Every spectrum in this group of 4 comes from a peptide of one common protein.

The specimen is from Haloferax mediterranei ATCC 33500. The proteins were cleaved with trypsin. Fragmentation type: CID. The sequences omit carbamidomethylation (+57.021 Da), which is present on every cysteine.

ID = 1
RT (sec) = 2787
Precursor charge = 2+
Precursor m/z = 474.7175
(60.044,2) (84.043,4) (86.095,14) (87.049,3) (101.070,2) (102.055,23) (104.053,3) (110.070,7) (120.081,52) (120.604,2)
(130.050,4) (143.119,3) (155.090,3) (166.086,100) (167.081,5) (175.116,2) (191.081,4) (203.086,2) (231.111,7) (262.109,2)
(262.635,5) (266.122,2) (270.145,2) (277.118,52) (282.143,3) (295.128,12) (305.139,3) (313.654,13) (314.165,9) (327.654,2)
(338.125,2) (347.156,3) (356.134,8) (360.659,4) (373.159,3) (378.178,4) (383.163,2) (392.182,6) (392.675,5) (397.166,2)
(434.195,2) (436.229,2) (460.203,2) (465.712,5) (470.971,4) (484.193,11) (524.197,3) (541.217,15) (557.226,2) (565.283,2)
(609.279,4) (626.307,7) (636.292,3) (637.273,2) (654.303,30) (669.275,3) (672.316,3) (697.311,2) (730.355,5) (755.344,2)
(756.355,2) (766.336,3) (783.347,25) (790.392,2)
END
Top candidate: SMHQGIEF
Confidence: confident
Could also be: none
Fragment matches: y1 166.09; y2 295.13; y6 730.36; b3 356.13; b4 484.19; b5 541.22; b6 654.30; b6++ 327.65; b7 783.35; b7++ 392.18; y2-H2O 277.12; b3-H2O 338.13; b5-NH3 524.20; b5-H2O++ 262.11; b6-H2O 636.29; b6-NH3 637.27; a1 60.04; a2 191.08; a6 626.31; a7 755.34; precursor-H2O++ 465.71; internal HQ 266.12; internal MHQ 397.17; internal HQGI 436.23; imm. E-H2O 84.04; imm. L/I 86.10; imm. Q 101.07; imm. E 102.06; imm. M 104.05; imm. H 110.07; imm. F 120.08

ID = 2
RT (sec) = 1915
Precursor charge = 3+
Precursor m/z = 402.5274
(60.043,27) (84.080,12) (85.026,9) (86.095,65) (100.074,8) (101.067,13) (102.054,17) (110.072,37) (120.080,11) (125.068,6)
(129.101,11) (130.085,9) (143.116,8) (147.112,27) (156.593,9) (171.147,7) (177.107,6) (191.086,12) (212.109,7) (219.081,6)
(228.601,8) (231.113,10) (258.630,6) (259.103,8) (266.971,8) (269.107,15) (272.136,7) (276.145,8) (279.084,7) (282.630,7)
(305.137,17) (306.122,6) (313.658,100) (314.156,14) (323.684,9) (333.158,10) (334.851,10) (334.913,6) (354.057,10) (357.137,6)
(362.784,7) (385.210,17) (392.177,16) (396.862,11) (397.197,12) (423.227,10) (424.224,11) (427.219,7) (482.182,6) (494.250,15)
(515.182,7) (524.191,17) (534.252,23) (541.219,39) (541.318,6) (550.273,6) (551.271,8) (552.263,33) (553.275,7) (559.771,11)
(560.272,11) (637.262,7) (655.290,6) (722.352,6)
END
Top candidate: SMHQGIEFQ[Deamidated]K
Confidence: confident
Could also be: none
Fragment matches: y1 147.11; y3 423.23; y4 552.26; y8++ 494.25; y9++ 559.77; b2 219.08; b5 541.22; b7++ 392.18; y1-H2O 129.10; y1-NH3 130.09; y4-H2O 534.25; b5-NH3 524.19; a2 191.09; imm. K-NH3 84.08; imm. L/I 86.10; imm. E 102.05; imm. H 110.07; imm. F 120.08; y9++ iso1 560.27

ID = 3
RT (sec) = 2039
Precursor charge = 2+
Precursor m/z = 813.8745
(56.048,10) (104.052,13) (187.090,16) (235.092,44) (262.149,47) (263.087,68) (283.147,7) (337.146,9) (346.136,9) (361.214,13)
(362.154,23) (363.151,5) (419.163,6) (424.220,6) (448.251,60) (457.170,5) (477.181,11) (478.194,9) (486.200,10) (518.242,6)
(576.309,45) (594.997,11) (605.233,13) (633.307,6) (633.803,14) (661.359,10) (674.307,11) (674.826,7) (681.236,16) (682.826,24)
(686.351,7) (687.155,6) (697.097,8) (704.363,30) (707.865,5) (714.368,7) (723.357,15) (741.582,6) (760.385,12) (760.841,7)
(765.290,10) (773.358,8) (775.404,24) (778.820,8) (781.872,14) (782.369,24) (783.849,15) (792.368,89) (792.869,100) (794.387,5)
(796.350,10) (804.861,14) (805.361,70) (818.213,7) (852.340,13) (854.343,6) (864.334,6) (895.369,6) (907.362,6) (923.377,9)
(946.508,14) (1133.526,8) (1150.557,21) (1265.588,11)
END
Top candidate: MMVDGM[Oxidation]K[Carbamyl]AQQSVSR
Confidence: fairly confident
Could also be: none
Fragment matches: y2 262.15; y3 361.21; y4 448.25; y5 576.31; y6 704.36; y7 775.40; y8 946.51; y10 1150.56; y11 1265.59; y11++ 633.31; y12++ 682.83; b2 263.09; b3 362.15; b4 477.18; b6 681.24; b7 852.34; b8 923.38; y6-H2O 686.35; y10-NH3 1133.53; b12-H2O++ 674.31; a2 235.09; precursor-CH4SO++ 781.87; precursor-H2O++ 804.86; precursor-NH3++ 805.36; imm. M 104.05; precursor-CH4SO++ iso1 782.37

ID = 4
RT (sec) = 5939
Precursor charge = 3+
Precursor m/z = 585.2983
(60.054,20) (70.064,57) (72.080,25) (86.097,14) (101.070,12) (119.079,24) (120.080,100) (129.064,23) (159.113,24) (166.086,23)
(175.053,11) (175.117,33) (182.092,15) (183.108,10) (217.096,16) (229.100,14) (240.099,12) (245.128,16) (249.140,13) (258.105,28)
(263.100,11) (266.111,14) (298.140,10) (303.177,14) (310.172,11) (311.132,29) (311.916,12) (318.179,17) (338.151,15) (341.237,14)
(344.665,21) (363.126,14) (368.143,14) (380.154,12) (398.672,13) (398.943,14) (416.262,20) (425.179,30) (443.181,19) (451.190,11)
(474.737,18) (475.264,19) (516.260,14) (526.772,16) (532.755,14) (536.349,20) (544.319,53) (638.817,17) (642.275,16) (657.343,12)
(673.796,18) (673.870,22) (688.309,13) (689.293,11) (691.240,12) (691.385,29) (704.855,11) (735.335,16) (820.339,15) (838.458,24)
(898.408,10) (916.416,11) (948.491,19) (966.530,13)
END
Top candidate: EQANPFTQFFQLQR
Confidence: fairly confident
Could also be: none
Fragment matches: y1 175.12; y2 303.18; y3 416.26; y4 544.32; y5 691.39; y6 838.46; y7 966.53; b2 258.11; b4 443.18; b8 916.42; y11-NH3++ 704.86; b2-H2O 240.10; b3-H2O 311.13; b4-H2O 425.18; b8-H2O 898.41; internal PF 245.13; imm. P 70.06; imm. L/I 86.10; imm. Q 101.07; imm. F 120.08

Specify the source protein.
PHA granule-associated protein PhaP (phaP, I3R9Z2).

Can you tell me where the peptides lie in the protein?
EQANPFTQFFQLQR (3-16), SMHQGIEF (25-32), SMHQGIEFQK (25-34), MMVDGMKAQQSVSR (39-52).

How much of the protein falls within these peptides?
Residues covered: 38; residues in the protein: 154; coverage: 25%.